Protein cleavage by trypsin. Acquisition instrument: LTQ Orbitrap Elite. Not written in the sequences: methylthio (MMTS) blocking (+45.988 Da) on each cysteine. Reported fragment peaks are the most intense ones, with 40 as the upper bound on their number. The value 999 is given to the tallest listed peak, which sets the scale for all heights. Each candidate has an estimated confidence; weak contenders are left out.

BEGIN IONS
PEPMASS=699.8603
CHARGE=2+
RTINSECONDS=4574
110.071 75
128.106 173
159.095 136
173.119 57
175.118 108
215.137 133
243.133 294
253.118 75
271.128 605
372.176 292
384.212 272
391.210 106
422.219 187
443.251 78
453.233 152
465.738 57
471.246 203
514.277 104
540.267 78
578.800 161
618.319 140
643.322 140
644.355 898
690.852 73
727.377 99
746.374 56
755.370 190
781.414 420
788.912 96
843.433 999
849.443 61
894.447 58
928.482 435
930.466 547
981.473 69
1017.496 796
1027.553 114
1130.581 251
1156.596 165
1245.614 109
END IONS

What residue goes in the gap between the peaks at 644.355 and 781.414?
Gap: 137.059 | Match: histidine (H) | Residue mass: 137.059

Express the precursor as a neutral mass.
By the relation M = (m/z − 1.00728) × 2, M is 1397.706 Da.

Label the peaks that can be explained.
y1 at 175.118, y5 at 644.355, y6 at 781.414, y6(2+) at 391.210, y7 at 928.482, y8 at 1027.553, y8(2+) at 514.277, y9 at 1156.596, y9(2+) at 578.800, y10(2+) at 643.322, b2 at 243.133, b3 at 372.176, b4 at 471.246, b5 at 618.319, b6 at 755.370, b4-H2O at 453.233, a2 at 215.137, a4 at 443.251, a6 at 727.377, precursor-H2O(2+) at 690.852, Imm-H at 110.071

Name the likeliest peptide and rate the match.
LEEVFHPIMQR
Posterior probability: 0.99

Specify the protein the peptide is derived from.
Heat shock protein 70 (PSON_ATCC_30995.1.T0570142, A0A8S1NF56, Paramecium sonneborni), residues 600 to 610; number of other genes with the same peptide: 1.

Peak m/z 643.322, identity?
You are looking at y10(2+) at m/z 643.322, which corresponds to the last 10 residues (EEVFHPIMQR), charge 2+.